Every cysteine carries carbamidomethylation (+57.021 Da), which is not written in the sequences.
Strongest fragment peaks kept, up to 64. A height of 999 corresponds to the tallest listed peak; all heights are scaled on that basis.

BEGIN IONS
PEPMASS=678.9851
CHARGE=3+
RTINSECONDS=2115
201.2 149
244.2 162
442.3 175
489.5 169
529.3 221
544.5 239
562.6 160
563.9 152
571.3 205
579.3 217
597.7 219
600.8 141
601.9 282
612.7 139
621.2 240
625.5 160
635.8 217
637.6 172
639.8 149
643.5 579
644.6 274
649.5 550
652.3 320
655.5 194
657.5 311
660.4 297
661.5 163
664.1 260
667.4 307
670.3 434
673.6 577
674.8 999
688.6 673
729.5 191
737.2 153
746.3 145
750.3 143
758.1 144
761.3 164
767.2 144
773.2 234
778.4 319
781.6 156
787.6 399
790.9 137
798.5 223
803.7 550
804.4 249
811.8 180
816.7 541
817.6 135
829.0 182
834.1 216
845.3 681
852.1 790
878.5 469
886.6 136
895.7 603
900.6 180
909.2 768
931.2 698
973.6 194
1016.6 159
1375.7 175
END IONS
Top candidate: MTRKPDSISANSSPTENEA, 99%
Formula: C81H135N25O34S; Monoisotopic mass: 2033.9324 Da; Error: +0.5 ppm; Explained intensity: 30%; Cleavages seen: 10 of 18; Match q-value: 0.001; Neutral mass: 2033.933 Da; Stretches of unproven order: M1-D6, S7-S9
Marked peaks: b10(2+) 544.5; b12-18(2+) or y18(3+) 635.8; b18(3+) 649.5; y6 660.4; y6 iso1 661.5; b13(2+) 688.6; b6 729.5; b14(2+) 737.2; b15-18(2+) 778.4; b15(2+) 787.6; b7-18 798.5; y8 834.1; b16(2+) 852.1; b17(2+) 909.2; b18(2+) 973.6; b9 1016.6; b13 1375.7

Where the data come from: Taxonomy: Pogona vitticeps. The proteins underwent trypsin digestion. Mass spectrometer used: Orbitrap Fusion Lumos. Fragment tolerance: 0.5 m/z.